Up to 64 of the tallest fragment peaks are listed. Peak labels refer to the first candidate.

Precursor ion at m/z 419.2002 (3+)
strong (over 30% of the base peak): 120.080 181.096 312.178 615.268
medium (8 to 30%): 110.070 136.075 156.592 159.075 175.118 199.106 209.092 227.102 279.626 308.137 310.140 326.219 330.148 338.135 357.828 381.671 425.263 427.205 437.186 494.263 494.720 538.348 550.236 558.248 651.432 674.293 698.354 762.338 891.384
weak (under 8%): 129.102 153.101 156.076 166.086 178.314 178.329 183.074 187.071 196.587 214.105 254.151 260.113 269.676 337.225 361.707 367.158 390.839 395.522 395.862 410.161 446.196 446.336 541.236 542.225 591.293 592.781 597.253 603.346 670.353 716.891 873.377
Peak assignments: immonium H 110.070, immonium F 120.080, int T[Dehydrated]P-CO 153.101, y2(2+) 156.592, y1 175.118, int T[Dehydrated]P 181.096, int PE-CO 199.106, int PE-H2O 209.092, y3(2+) 214.105, int PE 227.102, y4(2+) 279.626, y5(2+) 308.137, int T[Dehydrated]PE 310.140, y2 312.178, y8(3+) 330.148, y9(3+) 357.828, y6(2+) 381.671, y10(3+) 395.522, y3 427.205, y7-H2O(2+) 437.186, y7(2+) 446.196, b5 494.263, y8(2+) 494.720, b10(2+) 541.236, y4 558.248, y10(2+) 592.781, y5-H2O 597.253, y5 615.268, a7 670.353, b7 698.354, y6 762.338, y7-H2O 873.377, y7 891.384
Interpretation: ALT[Dehydrated]PEFGMDHR (85%); else none of these (15%)
Modifications: dehydration on T3
Precursor mass error: -2.2 ppm
Intensity explained: 71%
Backbone bonds with an ion: 10 of 10
Precursor neutral mass: 1254.579 Da

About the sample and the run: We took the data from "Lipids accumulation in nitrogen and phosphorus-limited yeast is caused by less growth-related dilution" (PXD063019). Species in the dataset: Yarrowia lipolytica and Rhodotorula toruloides. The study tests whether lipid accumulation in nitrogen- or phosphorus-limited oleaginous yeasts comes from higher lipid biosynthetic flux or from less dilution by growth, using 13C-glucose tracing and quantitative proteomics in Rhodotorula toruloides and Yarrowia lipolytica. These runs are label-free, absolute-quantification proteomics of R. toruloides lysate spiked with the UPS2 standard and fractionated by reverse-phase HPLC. Recorded for this sample: strain: IFO0880; material: cells; method: label-free data-dependent acquisition, Orbitrap Fusion Lumos. The peptides result from digestion with trypsin. Fragmentation used: HCD.